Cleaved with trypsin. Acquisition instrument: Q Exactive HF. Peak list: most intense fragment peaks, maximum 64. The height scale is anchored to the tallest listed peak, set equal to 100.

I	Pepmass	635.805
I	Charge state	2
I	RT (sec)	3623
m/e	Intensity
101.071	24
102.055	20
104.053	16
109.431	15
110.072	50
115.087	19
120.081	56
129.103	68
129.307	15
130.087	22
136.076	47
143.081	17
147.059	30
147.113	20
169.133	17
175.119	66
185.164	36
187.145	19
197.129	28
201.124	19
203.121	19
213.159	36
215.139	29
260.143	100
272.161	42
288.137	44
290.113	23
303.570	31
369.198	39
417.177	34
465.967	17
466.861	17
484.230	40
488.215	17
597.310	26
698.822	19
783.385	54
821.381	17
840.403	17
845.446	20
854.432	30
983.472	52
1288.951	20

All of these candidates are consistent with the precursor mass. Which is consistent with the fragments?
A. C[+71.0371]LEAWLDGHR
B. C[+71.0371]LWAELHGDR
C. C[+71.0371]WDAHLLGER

A, peptide C[+71.0371]LEAWLDGHR. The b and y ions that match come to 10 for A, 5 for B and 2 for C.

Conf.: 99%
Marked peaks:
- imm. E, 102.055
- imm. H, 110.072
- a1, 147.059
- y1, 175.119
- a2, 260.143
- b2, 288.137
- y3, 369.198
- b3, 417.177
- y4, 484.230
- b4, 488.215
- y5, 597.310
- y6, 783.385
- y7, 854.432
- y8, 983.472